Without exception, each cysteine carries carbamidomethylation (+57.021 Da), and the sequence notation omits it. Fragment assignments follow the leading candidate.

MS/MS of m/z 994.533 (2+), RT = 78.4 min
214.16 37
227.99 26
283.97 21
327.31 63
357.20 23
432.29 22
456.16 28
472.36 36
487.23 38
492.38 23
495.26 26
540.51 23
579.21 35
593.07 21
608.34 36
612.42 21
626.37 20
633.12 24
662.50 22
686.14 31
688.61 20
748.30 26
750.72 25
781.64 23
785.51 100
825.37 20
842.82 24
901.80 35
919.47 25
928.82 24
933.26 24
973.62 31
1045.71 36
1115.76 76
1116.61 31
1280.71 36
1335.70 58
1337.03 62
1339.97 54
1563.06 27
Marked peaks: 688.61 y7, 785.51 y8, 973.62 y10, 487.23 y10^2+, 1115.76 y12, 1335.70 y14, 1563.06 y16, 214.16 b2, 327.31 b3, 540.51 b5
Shortlist:
- VNIVNIGYAATSPGQVTGAR | 99%
PTMs: none | Formula: C86H142N26O28 | Theoretical neutral mass: 1987.0487 Da | Explained intensity: 35% | Source protein: Uncharacterized protein (DR_2310, Q9RS17) | Taxon: Deinococcus radiodurans | Order not fixed by the main ion series: V1-N2, G7-Y8, T11-S12, G14-R20

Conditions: The digest was prepared with trypsin. The peptide ions were fragmented by HCD. Expect fragment mass errors of up to 0.5 m/z.